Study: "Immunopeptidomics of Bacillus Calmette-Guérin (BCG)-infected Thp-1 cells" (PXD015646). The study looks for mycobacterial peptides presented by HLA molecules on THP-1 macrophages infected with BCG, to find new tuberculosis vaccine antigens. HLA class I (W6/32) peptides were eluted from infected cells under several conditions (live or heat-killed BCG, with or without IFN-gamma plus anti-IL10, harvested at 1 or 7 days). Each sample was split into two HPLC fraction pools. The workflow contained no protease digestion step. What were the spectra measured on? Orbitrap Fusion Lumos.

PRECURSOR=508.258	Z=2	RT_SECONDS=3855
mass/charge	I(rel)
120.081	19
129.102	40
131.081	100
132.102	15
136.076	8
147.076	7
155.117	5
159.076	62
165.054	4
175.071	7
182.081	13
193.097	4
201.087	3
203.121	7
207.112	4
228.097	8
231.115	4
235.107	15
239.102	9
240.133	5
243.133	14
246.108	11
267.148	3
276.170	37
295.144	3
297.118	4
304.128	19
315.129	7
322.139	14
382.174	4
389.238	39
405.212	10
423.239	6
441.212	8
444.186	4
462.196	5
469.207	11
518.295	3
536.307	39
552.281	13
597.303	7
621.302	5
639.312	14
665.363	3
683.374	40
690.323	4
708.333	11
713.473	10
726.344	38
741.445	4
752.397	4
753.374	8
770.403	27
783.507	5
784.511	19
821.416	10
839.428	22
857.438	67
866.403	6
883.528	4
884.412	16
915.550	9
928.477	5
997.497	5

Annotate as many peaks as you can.
132.102: y_1; 389.238: y_3; 536.307: y_4; 683.374: y_5; 770.403: y_6; 857.438: y_7; 928.477: y_8; 159.076: b_2; 246.108: b_3; 884.412: b_8; 243.133: y_2-H2O; 518.295: y_4-H2O; 665.363: y_5-H2O; 752.397: y_6-H2O; 753.374: y_6-NH3; 839.428: y_7-H2O; 228.097: b_3-H2O; 315.129: b_4-H2O; 462.196: b_5-H2O; 866.403: b_8-H2O; 131.081: a_2; 147.076: SS-CO internal; 175.071: SS internal; 207.112: SF-CO internal; 235.107: SF internal; 267.148: FF-CO internal; 276.170: FK internal; 295.144: FF internal; 304.128: SSF-H2O internal; 322.139: SSF internal; 382.174: SFF internal; 405.212: FKE internal; 423.239: FFK internal; 469.207: SSFF internal; 552.281: FFKE internal; 120.081: Imm-F

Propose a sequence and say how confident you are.
SASSFFKEL
Estimated probability: 99%
Other contenders: none

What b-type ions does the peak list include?
b2, b3 and b8.